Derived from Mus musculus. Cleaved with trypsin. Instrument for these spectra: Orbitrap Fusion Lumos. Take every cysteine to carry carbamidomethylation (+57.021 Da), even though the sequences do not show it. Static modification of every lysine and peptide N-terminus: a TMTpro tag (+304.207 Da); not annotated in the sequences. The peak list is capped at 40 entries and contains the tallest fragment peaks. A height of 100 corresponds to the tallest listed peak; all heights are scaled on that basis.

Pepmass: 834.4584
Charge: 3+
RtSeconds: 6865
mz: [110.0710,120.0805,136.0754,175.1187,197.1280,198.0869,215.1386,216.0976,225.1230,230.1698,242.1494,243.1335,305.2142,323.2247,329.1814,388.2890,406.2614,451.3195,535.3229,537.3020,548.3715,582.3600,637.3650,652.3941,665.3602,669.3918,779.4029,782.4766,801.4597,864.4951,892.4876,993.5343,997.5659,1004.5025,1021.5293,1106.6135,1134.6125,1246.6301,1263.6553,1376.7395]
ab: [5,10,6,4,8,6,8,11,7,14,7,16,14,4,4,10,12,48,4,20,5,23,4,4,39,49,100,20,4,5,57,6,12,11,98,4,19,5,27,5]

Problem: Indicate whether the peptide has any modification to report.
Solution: No, none to report.

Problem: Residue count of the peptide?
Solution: 16 residues long.

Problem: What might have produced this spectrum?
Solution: TMQNLEIELQSQLSMK (99%)

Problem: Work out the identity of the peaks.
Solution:
451.32 → y1
582.36 → y2
669.39 → y3
782.48 → y4
997.57 → y6
406.26 → b1
537.30 → b2
665.36 → b3
779.40 → b4
892.49 → b5
1021.53 → b6
1134.61 → b7
1263.66 → b8
1376.74 → b9
1004.50 → b6-NH3
1246.63 → b8-NH3
637.37 → a3
864.50 → a5
993.53 → a6
1106.61 → a7
198.09 → int QS-H2O
215.14 → int LE-CO
216.10 → int QS
225.12 → int LE-H2O
242.15 → int LQ
243.13 → int LE
329.18 → int LQS
305.21 → cleaved tag

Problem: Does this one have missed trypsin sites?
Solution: No.

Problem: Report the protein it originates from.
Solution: Keratin, type I cytoskeletal 14 (Krt14, Q61781), residues 343 to 358 (other genes whose proteins hold it: 1).

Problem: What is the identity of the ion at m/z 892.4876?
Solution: The ion b5 gives the peak at m/z 892.4876; it corresponds to the first 5 residues (TMQNL), charge 1+.

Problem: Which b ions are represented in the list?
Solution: b1, b2, b3, b4, b5, b6, b7, b8 and b9.